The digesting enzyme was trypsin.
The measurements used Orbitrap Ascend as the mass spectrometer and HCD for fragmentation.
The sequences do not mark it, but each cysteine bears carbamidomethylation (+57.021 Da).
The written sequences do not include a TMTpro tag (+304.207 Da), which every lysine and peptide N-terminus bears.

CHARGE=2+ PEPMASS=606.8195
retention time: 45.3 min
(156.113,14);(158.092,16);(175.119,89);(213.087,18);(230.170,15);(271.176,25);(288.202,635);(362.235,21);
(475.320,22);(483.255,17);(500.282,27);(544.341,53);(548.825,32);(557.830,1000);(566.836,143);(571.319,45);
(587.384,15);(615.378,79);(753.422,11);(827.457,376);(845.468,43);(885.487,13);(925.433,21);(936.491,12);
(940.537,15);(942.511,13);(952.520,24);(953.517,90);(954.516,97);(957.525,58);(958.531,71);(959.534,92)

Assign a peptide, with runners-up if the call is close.
GLS(ph)APDLR
Conf.: 99%

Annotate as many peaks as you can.
175.119 -> y1, 288.202 -> y2, 500.282 -> y4, 571.319 -> y5, 362.235 -> b1, 475.320 -> b2, 925.433 -> b6, 158.092 -> y1-NH3, 271.176 -> y2-NH3, 483.255 -> y4-NH3, 753.422 -> y7-H3PO4, 544.341 -> b3-H3PO4, 615.378 -> b4-H3PO4, 827.457 -> b6-H3PO4, 940.537 -> b7-H3PO4, 557.830 -> parent-H3PO4++, 213.087 -> PD internal

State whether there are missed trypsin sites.
Missed cleavages: none.